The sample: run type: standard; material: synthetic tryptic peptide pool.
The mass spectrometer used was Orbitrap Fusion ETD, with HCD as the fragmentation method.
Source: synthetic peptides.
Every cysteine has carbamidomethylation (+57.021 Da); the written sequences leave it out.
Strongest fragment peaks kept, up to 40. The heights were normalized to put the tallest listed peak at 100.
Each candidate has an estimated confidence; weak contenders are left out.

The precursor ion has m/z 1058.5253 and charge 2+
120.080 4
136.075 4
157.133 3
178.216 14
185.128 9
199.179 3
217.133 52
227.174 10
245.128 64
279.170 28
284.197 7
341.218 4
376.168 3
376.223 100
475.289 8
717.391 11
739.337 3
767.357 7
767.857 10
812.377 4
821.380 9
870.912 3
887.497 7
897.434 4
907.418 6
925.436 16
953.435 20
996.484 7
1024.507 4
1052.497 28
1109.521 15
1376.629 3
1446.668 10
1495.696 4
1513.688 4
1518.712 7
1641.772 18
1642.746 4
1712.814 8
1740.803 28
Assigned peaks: 279.170 y2 +FL | 376.223 y3 +P | 475.289 y4 +V | 185.128 b2 +LA | 953.435 b10 | 1052.497 b11 +V | 1109.521 b12 +G | 1513.688 b16 | 821.380 b17 2+ +Q | 1740.803 b18 +V | 870.912 b18 2+ | 1495.696 b16-H2O | 812.377 b17-H2O 2+ | 157.133 a2 | 925.436 a10 | 1024.507 a11 | 1712.814 a18 | 217.133 int PF-CO | 245.128 int PF | 120.080 imm F | 136.075 imm Y
Best match: LAEGGSTEAHVGPGSYQVPFL 90%
Modified residues: none
Mass error: +4.1 ppm
Intensity explained: 75%
Backbone bonds with an ion: 8 of 20
Precursor neutral mass: 2115.036 Da
Cleavage: one end was not made by the enzyme
Order taken from the database: L1-A2, E3-H10, P13-Y16, F20-L21